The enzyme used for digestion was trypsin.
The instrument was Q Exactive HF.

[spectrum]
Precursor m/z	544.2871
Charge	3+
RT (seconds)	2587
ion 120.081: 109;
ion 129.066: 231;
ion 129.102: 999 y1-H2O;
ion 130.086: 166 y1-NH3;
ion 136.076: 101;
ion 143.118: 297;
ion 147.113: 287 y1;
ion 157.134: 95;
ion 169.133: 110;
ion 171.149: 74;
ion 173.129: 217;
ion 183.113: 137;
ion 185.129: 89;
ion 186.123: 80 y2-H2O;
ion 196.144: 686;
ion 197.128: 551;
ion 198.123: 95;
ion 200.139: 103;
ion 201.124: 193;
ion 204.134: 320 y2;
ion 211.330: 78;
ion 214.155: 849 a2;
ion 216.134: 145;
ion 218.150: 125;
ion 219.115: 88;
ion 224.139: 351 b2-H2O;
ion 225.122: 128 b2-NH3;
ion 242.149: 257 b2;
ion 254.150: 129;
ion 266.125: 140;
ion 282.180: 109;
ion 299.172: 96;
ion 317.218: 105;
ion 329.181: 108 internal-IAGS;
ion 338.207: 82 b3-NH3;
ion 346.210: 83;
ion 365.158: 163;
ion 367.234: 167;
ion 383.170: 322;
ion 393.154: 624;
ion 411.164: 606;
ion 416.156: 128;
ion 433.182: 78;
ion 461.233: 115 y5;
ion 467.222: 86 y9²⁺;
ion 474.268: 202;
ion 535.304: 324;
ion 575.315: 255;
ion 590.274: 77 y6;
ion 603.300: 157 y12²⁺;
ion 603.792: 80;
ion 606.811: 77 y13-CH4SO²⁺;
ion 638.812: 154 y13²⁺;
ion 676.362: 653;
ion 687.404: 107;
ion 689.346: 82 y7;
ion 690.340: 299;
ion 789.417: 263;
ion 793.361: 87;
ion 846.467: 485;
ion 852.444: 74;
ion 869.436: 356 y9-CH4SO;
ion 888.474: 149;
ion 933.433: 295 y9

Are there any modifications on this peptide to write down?
Yes. Reportable: oxidation on M9.

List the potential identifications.
QIIAGSKPM(+15.99)VEGAEGK
Certainty: very strong

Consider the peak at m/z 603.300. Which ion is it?
m/z 603.300 is due to y12²⁺, that is, the last 12 residues (GSKPMVEGAEGK), charge 2+.

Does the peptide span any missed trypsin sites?
None.